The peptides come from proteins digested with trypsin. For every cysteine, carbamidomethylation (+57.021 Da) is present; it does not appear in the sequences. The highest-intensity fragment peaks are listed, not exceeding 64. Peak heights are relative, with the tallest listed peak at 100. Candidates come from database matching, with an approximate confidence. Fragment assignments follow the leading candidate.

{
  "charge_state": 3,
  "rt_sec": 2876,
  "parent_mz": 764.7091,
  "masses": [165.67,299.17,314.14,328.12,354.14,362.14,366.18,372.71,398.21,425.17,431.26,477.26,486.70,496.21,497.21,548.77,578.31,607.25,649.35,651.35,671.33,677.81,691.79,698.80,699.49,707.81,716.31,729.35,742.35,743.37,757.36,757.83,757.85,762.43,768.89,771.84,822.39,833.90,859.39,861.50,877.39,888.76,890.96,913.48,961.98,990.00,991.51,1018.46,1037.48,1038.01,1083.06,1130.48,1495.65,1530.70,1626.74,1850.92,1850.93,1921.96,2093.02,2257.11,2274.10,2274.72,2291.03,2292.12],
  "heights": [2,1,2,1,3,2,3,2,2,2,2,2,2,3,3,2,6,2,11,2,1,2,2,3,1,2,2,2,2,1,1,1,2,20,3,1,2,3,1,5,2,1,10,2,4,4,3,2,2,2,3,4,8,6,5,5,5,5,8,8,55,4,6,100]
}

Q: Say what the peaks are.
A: 477.26 y5, 578.31 y6, 649.35 y7, 762.43 y8, 861.50 y9, 431.26 y9^2, 833.90 y16^2, 1850.93 y18, 1921.96 y19, 990.00 y20^2, 2093.02 y21, 314.14 b3, 757.36 b8, 716.31 b14^2, 1530.70 b15, 822.39 b16^2, 372.71 y8-H2O^2, 1038.01 y21-H2O^2, 354.14 b4-NH3, 425.17 b5-NH3, 496.21 b6-NH3, 877.39 b9-NH3, 707.81 b14-NH3^2, 1626.74 b16-NH3, 2292.12 prec

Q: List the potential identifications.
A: QANGAALMHYGDTTVLATATASK 99%

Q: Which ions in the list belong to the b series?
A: b3, b8, b14, b15 and b16.

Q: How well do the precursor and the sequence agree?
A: Expected m/z 764.7145; deviation -7.0 ppm.